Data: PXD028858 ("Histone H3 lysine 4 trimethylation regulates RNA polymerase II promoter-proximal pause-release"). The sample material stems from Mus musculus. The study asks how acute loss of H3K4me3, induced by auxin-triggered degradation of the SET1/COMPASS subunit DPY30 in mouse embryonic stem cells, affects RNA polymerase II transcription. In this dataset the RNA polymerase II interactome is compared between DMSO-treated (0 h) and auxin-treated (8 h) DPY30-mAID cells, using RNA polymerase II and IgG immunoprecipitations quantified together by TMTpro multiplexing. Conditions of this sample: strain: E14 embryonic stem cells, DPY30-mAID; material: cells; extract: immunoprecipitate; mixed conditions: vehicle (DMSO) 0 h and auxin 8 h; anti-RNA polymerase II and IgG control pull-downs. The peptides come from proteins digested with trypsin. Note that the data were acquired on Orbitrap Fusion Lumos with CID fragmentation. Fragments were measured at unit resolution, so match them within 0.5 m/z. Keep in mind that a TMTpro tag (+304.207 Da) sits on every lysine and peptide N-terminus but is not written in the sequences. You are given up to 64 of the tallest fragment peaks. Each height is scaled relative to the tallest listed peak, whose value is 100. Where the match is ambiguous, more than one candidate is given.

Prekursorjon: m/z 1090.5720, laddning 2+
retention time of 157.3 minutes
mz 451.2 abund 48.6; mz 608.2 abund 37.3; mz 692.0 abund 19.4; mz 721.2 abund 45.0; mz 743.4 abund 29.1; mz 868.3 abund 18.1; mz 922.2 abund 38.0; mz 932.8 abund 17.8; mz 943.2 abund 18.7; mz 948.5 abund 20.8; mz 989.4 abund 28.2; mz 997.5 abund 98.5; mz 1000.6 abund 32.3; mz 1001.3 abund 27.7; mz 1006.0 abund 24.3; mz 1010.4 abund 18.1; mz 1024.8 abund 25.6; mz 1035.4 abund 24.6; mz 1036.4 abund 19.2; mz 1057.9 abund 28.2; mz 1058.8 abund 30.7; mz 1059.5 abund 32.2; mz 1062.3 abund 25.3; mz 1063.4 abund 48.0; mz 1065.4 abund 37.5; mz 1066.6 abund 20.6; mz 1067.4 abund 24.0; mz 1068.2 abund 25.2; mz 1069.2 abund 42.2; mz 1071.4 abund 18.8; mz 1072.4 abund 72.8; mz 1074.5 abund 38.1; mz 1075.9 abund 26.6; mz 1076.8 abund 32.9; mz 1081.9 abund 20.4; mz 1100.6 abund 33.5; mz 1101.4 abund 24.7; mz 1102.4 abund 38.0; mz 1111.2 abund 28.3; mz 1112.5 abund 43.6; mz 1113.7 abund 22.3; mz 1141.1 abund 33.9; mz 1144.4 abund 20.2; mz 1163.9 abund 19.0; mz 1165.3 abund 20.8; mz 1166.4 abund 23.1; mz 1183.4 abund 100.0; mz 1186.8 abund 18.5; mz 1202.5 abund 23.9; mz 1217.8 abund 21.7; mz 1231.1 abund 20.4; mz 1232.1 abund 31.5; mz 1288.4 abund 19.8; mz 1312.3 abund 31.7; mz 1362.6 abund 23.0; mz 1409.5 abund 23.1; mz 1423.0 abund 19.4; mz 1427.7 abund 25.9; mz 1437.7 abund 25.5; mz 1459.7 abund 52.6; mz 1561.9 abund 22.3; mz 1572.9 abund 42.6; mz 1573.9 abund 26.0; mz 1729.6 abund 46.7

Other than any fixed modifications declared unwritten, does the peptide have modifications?
The answer is no.

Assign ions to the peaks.
* 451.2 = y1
* 608.2 = b3
* 721.2 = b4 or y4
* 868.3 = b5
* 997.5 = y6 or b6
* 1068.2 = b7
* 1112.5 = y7
* 1183.4 = y8 or b8
* 1312.3 = y9
* 1459.7 = y10
* 1572.9 = y11
* 1573.9 = y11 iso1
* 1729.6 = b13

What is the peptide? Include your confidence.
TSDIFEADFENGVK (99%)

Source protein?
Unconventional prefoldin RPB5 interactor (Uri1, Q3TLD5), residues 185 to 198.

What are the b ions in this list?
b3, b5, b7 and b13.

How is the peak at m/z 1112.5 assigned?
The peak at m/z 1112.5 belongs to y7, i.e. the last 7 residues (DFENGVK), charge 1+.